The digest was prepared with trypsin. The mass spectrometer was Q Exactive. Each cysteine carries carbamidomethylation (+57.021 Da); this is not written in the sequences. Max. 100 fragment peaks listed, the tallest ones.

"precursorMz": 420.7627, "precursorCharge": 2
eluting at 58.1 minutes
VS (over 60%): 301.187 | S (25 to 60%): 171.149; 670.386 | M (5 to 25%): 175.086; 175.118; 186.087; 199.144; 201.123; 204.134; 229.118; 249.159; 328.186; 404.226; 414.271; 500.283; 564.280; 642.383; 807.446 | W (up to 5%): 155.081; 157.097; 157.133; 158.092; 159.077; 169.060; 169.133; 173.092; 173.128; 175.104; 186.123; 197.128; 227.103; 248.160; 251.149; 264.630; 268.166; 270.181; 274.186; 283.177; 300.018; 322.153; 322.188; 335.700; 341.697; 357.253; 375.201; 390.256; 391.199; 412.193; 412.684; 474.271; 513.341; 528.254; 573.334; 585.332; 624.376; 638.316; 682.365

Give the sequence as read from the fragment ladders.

The uncharged mass of the precursor at m/z 420.7627 (2+) is 839.511 Da.

y series, read from the C-terminus, starting from water plus a proton (19.018):
y2 204.134: +185.116 = a gap, perhaps G + K
y3 301.187: +97.053 = P
y4 414.271: +113.084 = L/I
y5 513.341: +99.070 = V
y6 642.383: +129.042 = E
MH+ exceeds the last y ion by 198.14, corresponding to a gap consistent with V + V

Stepping through the b ions from the N-terminus, beginning from a proton (1.007):
b2 199.144: +198.137 = a gap consistent with V + V
b3 328.186: +129.042 = E

Sequence with mass gaps: <gap 198.137>EVLP<gap 185.116>. Leu and Ile weigh the same, so both are written L.

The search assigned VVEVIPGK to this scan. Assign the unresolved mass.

Gap 198.137 -> VV (198.137)
Gap 185.116 -> GK (185.116)
Its calculated mass is 839.512 Da, and the precursor gives 839.511.

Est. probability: 99%
Peak labels:
155.081,PG internal
171.149,a2
186.123,y2-H2O
199.144,b2
201.123,VE-CO internal
204.134,y2
229.118,VE internal
268.166,IPG internal
283.177,y3-H2O
301.187,y3
328.186,b3
414.271,y4
513.341,y5
624.376,y6-H2O
642.383,y6
Probable second peptide in the scan: GVGQIHPVVAER [z=3] - b2 157.097, y1 175.118, y3 375.201, y5 573.334, y6 670.386, y7 807.446